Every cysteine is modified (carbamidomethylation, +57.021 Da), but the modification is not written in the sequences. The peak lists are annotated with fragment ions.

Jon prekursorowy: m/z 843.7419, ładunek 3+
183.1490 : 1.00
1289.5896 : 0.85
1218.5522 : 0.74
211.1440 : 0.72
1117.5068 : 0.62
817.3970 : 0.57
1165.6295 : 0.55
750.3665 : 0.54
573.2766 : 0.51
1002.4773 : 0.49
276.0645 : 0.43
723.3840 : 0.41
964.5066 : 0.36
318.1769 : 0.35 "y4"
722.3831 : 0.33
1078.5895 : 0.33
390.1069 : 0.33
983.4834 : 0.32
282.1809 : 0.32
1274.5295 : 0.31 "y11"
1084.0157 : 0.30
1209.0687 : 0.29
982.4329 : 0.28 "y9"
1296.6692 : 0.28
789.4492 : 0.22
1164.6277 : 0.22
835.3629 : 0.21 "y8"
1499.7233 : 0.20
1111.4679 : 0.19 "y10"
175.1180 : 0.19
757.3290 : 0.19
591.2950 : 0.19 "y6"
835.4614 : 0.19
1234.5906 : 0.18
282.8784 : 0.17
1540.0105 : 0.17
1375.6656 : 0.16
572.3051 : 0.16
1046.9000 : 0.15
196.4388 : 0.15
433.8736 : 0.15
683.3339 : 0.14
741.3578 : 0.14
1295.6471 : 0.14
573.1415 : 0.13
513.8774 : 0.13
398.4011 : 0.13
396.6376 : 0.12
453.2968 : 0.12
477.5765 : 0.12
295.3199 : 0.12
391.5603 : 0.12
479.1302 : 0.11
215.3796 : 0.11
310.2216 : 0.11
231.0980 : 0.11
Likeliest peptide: ISYSNPVRQPLYEFEDCLGGGK
Reliability: 90%
Modified residues: only the fixed ones | Calculated mass: 2528.2006 Da | Precursor error: +1.3 ppm | Bond coverage: 6 of 21 | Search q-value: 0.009 | Protein: Ubiquitin-like modifier-activating enzyme ATG7 (ATG7, A0A671VWB8) | Position in protein: 396-417 | Taxon: Sparus aurata | Measured neutral mass: 2528.204 Da | Order taken from the database: I1-L11, E15-D16, C17-L18, G19-K22

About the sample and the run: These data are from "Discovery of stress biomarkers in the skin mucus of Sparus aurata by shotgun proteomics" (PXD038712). This sample is of Sparus aurata origin. Skin mucus diluted, solubilised with DTT/EDTA buffer, cleaned up with a 2D clean-up kit, SP3 preparation, trypsin/LysC digestion; nanoLC C18 (50 cm) on Q Exactive, positive DDA top-10 HCD. Recorded for this sample: material: skin mucus; treatment: hypoxia. Proteins were proteolysed with trypsin. Instrument | Q Exactive.